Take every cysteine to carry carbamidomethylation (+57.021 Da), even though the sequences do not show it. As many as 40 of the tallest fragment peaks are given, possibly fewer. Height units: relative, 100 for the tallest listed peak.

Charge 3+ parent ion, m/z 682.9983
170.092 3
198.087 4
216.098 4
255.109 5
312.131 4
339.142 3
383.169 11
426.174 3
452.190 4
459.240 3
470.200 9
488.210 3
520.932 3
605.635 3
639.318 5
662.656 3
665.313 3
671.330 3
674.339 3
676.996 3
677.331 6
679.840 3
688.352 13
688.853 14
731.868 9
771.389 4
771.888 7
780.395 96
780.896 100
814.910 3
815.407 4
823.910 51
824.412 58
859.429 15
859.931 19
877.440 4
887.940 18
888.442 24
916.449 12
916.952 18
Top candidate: GGTGGASPSPTGSRPSLGSSSSR
Estimated confidence: 85%
Close rivals: other (15%)
Mods: none; Backbone bonds with an ion: 8 of 22; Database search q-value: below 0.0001; Source protein: GYF domain-containing protein (TGME49_298610, A0A125YK80); Species: Toxoplasma gondii; Order not fixed by the main ion series: G1-T3, P10-R14, P15-R23
Assigned peaks:
198.087 b3-H2O
216.098 b3
255.109 b4-H2O
312.131 b5-H2O
383.169 b6-H2O
470.200 b7-H2O
488.210 b7
676.996 prec-H2O 3+
677.331 prec-NH3 3+
679.840 y14-NH3 2+
688.352 y14 2+
688.853 y14 2+ isotope
731.868 y15 2+
771.389 y16-H2O 2+
771.888 y16-NH3 2+
814.910 y17-H2O 2+
815.407 y17-H2O 2+ isotope
823.910 y17 2+
824.412 y17 2+ isotope
859.429 y18 2+
859.931 y18 2+ isotope
877.440 y9
887.940 y19 2+
888.442 y19 2+ isotope
916.449 y20 2+
916.952 y20 2+ isotope

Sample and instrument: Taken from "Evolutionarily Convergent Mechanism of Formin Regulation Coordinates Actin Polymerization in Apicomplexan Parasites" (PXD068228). The specimen is from Toxoplasma gondii ME49. Sample details: strain: ME49; extract: in-gel tryptic digest. The sample was digested using trypsin. Instrument for these spectra: Orbitrap Eclipse.